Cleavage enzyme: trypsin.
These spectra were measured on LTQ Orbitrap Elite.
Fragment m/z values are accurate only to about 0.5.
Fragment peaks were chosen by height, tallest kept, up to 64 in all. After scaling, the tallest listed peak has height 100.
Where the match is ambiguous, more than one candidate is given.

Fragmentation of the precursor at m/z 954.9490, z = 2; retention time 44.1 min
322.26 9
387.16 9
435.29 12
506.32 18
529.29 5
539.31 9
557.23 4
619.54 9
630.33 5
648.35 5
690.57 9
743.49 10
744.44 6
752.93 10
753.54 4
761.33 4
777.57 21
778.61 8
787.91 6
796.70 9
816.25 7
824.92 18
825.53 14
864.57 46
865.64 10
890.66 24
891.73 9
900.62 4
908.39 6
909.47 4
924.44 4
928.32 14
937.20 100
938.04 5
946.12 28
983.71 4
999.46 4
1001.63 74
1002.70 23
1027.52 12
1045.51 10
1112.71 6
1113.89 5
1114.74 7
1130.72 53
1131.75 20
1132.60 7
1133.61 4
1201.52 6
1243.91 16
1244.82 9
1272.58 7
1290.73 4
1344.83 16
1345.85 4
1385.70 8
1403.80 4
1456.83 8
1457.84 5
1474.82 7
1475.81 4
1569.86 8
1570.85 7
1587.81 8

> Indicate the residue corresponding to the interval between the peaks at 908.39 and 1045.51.
The two peaks differ by 137.12; this matches histidine (H), residue mass 137.06.

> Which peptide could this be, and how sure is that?
- EMGSC[Carbamidomethyl]TLEHSSALAIFR, 99%

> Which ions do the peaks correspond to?
- y2, 322.26
- y3, 435.29
- y4, 506.32
- y5, 619.54
- y6, 690.57
- y7, 777.57
- y8, 864.57
- y9, 1001.63
- y10, 1130.72
- y11, 1243.91
- y12, 1344.83
- y13²⁺, 752.93
- y14²⁺, 796.70
- y15²⁺, 824.92
- y16²⁺, 890.66
- b8, 908.39
- b9, 1045.51
- b12, 1290.73
- b13, 1403.80
- b14, 1474.82
- b15, 1587.81
- y9-H2O, 983.71
- y10-H2O, 1112.71
- b4-H2O, 387.16
- b6-H2O, 648.35
- b7-H2O, 761.33
- b9-H2O, 1027.52
- b11-H2O, 1201.52
- b12-H2O, 1272.58
- b13-H2O, 1385.70
- b14-H2O, 1456.83
- b15-H2O, 1569.86
- parent-H2O²⁺, 946.12
- y7 13C, 778.61
- y8 13C, 865.64
- b8 13C, 909.47
- y9 13C, 1002.70
- y10-H2O 13C, 1113.89
- y10 13C, 1131.75
- y11 13C, 1244.82
- y12 13C, 1345.85
- b14-H2O 13C, 1457.84
- b14 13C, 1475.81
- b15-H2O 13C, 1570.85

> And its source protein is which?
Uncharacterized protein (Tb09.160.3220, Q38F80), residues 707 to 723.

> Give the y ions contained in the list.
y2, y3, y4, y5, y6, y7, y8, y9, y10, y11, y12, y13, y14, y15 and y16.